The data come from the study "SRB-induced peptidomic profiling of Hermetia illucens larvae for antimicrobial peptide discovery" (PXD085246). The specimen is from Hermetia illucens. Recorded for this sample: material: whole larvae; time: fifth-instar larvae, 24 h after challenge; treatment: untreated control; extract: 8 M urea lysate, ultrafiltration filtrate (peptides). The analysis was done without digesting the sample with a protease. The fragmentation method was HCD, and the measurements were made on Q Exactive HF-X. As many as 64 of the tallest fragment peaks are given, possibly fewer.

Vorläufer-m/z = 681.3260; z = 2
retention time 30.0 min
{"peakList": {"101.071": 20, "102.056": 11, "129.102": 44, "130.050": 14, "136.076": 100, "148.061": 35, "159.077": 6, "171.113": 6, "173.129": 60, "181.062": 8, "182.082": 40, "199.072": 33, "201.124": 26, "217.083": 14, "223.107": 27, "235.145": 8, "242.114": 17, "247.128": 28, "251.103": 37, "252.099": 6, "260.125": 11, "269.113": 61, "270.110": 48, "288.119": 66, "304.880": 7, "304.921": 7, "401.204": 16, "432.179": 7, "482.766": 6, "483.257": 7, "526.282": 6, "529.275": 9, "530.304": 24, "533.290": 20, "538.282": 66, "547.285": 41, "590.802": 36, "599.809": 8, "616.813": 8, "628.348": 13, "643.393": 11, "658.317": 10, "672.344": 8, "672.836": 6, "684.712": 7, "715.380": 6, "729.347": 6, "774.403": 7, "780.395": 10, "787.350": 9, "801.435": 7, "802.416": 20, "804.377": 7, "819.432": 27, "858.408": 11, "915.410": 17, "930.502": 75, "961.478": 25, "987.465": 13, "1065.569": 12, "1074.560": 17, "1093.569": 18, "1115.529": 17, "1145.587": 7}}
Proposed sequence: SLGEKLDDEQVE, probable
Calculated mass: 1360.6358 Da; Matched intensity: 17%; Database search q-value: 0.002; Measured neutral mass: 1360.637 Da; Residues the ladder does not order: S1-L2, G3-E9
Fragment matches:
- a2, 173.129
- y1, 148.061
- y2, 247.128
- b2, 201.124
- imm Q, 101.071
- b10, 1115.529
- y1-H2O, 130.050
- b9, 987.465
- imm E, 102.056